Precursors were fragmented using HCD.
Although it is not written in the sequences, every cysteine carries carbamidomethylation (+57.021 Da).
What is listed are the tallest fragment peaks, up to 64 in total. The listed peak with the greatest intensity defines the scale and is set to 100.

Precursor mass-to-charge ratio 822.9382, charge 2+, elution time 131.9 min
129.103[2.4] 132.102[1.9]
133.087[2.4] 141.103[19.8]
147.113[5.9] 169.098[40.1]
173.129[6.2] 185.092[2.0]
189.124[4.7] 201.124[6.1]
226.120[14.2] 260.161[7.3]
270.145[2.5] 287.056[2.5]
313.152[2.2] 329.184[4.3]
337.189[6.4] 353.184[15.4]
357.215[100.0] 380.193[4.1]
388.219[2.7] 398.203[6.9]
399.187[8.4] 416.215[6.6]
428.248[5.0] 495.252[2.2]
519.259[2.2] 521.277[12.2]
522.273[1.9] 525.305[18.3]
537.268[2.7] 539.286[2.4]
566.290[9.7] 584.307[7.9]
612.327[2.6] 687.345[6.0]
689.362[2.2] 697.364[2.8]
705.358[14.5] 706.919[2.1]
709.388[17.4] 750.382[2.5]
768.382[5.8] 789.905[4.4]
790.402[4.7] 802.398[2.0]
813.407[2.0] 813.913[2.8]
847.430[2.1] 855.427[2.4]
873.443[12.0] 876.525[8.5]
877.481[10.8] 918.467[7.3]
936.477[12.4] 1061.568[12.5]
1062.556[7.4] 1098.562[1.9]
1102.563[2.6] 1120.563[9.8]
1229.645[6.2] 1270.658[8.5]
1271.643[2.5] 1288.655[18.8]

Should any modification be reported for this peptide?
Modifications to report: none.

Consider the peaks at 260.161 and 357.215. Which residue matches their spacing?
Here the gap is 97.054, a match for proline (P) with its residue mass of 97.053.

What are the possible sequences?
SLAGSPAPSPAPSPAPAGL (near certain)

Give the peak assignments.
357.215 y(4), 169.098 internal-PA, 141.103 internal-PA-28, 1288.655 b(15), 525.305 y(6), 709.388 y(8), 353.184 internal-SPAP, 226.120 internal-PAG, 1061.568 y(12), 936.477 b(11), 877.481 y(10), 1120.563 b(13), 566.290 b(7)-18, 1270.658 b(15)-18, 584.307 b(7), 918.467 b(11)-18, 260.161 y(3), 398.203 b(5)-18, 416.215 b(5), 337.189 internal-PAPA, 173.129 a(2), 1229.645 y(14), 201.124 b(2), 768.382 b(9), 428.248 y(5), 189.124 y(2), 329.184 b(4), 388.219 a(5), 537.268 internal-PSPAPS, 1102.563 b(13)-18, 612.327 y(7), 750.382 b(9)-18, 313.152 internal-AGSP, 495.252 b(6)-18, 847.430 b(10)-18, 185.092 internal-SP, 132.102 y(1)

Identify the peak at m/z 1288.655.
The ion at m/z 1288.655 is b(15), corresponding to the first 15 residues (SLAGSPAPSPAPSPA), charge 1+.

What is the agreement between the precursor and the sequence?
By calculation the m/z is 822.9332, which means an error of +6.1 ppm.